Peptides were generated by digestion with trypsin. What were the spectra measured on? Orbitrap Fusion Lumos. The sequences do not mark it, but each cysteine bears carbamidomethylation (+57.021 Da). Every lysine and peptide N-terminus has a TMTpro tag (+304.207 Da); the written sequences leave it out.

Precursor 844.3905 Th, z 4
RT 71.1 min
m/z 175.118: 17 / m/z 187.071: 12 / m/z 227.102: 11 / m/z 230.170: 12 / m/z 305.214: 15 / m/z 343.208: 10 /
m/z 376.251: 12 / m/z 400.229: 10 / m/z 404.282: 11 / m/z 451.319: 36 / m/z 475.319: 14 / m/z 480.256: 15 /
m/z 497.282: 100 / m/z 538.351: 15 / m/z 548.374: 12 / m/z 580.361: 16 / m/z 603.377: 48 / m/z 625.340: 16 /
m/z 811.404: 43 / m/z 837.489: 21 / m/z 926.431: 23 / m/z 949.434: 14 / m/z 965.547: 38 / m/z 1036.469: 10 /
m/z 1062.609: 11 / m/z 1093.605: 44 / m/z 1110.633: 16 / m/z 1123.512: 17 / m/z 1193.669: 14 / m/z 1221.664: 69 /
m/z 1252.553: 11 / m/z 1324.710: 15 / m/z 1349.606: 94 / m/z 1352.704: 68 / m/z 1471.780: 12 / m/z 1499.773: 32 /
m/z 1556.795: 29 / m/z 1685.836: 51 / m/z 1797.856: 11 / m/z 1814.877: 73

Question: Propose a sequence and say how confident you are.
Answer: AVQPHQQQMFGEELPES[+79.9663]QDGEQPGPAR, 0.99

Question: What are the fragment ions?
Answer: 175.118 -> y1, 343.208 -> y3, 400.229 -> y4, 497.282 -> y5, 625.340 -> y6, 811.404 -> y8, 926.431 -> y9, 376.251 -> b1, 475.319 -> b2, 603.377 -> b3, 837.489 -> b5, 965.547 -> b6, 1093.605 -> b7, 1221.664 -> b8, 1352.704 -> b9, 1499.773 -> b10, 1556.795 -> b11, 1685.836 -> b12, 1814.877 -> b13, 480.256 -> y5-NH3, 1036.469 -> y10-H2O, 1123.512 -> y11-H3PO4, 1252.553 -> y12-H3PO4, 1349.606 -> y13-H3PO4, 1797.856 -> b13-NH3, 1193.669 -> a8, 1324.710 -> a9, 1471.780 -> a10, 187.071 -> internal GE, 227.102 -> internal PE, 305.214 -> cleaved tag

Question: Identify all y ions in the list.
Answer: y1, y3, y4, y5, y6, y8 and y9.

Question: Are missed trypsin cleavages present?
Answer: There are none.